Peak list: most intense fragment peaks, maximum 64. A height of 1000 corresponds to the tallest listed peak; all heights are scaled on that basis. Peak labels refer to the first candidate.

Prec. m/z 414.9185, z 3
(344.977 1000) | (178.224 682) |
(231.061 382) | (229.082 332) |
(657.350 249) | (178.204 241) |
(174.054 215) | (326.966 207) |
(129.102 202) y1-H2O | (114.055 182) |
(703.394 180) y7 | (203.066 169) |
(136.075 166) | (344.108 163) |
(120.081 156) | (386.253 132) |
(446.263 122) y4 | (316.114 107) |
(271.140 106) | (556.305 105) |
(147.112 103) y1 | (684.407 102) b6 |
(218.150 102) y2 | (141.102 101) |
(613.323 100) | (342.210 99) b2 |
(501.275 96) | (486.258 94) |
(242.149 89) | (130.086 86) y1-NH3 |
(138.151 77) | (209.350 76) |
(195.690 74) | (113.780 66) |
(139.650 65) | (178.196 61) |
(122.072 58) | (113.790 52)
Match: VK[GG]VVSGIDLAK (confidence 90%)
Modifications: a diglycine remnant of ubiquitin on K2 | Share of listed intensity explained: 15% | Cleavages seen: 6 of 10 | Precursor neutral mass: 1241.734 Da

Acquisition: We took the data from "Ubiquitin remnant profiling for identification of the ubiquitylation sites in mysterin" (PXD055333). Sample species: Homo sapiens. The sample: strain: HEK293T; material: cells; genotype: mysterin RING finger and RZ finger mutant (H4014N/H4509A) overexpression; extract: K-ε-GG ubiquitin remnant peptide enrichment. The proteins had been digested by trypsin. Mass spectrometer Orbitrap Fusion Lumos, fragmentation HCD.